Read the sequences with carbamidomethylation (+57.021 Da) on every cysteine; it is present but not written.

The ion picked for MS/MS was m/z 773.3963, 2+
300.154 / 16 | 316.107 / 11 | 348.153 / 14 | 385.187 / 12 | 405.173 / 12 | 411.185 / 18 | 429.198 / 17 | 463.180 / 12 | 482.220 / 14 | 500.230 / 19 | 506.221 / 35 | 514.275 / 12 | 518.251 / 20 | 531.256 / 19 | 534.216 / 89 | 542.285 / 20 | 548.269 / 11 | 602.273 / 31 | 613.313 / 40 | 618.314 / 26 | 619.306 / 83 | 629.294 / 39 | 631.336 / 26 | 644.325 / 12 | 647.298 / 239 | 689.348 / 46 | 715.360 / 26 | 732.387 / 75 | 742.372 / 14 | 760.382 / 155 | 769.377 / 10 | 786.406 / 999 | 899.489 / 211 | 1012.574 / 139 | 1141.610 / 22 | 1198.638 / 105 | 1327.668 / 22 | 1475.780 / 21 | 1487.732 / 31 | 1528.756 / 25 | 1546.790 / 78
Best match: AFEGELIPASQIDR, probability 99%
Elemental formula: C68H108N18O23
Mass error: -3.5 ppm
Bond coverage: 8 of 13
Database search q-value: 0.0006
Termini: one end was not made by the enzyme
Residues the ladder does not order: A1-F2, S10-R14
Peaks accounted for:
- int. GEL, 300.154
- b3, 348.153
- y7-NH3^2, 385.187
- b4, 405.173
- int. EGEL, 429.198
- int. FEGE, 463.180
- a5, 506.221
- b5, 534.216
- y5, 618.314
- a6, 619.306
- b6-H2O, 629.294
- b6, 647.298
- y6, 689.348
- a7, 732.387
- b7-H2O, 742.372
- b7, 760.382
- y7-NH3, 769.377
- y7, 786.406
- y8, 899.489
- y9, 1012.574
- y10, 1141.610
- y11, 1198.638
- y12, 1327.668

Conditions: Peptides were produced with trypsin as the protease. Acquisition was done on timsTOF Pro.